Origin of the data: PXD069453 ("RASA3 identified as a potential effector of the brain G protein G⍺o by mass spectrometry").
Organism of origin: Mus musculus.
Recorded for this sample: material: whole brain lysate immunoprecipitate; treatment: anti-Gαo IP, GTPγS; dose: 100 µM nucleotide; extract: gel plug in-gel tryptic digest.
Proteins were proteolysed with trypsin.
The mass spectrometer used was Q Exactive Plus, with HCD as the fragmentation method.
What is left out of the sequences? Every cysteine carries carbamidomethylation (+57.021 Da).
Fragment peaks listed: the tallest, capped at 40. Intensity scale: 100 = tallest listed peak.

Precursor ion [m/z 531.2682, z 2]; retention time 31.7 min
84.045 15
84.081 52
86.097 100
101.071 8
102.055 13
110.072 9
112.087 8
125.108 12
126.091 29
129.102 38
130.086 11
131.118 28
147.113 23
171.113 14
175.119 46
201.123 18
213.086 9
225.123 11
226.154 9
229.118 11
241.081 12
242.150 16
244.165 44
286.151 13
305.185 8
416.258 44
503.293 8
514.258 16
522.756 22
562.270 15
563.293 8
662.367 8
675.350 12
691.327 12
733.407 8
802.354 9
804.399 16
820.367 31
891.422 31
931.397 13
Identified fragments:
m/z 147.113: y1
m/z 244.165: y2
m/z 562.270: y5
m/z 675.350: y6
m/z 804.399: y7
m/z 891.422: y8
m/z 171.113: b1
m/z 129.102: y1-H2O
m/z 130.086: y1-NH3
m/z 226.154: y2-H2O
m/z 522.756: precursor-NH3++
m/z 84.045: imm(E-H2O)
m/z 84.081: imm(K-NH3)
m/z 86.097: imm(L/I)
m/z 102.055: imm(E)
Plausible peptides:
1) (ac)-KSELSCAPK: highly likely
Modifications: acetylation on the N-terminus
Matched intensity: 51%
Bond coverage: 6 of 8
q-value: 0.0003
From protein: Coronin-1C (Coro1c, Q9WUM4)
Location: 419-427
Organism: Mus musculus
Measured neutral mass: 1060.522 Da
Stretches of unproven order: S5-A7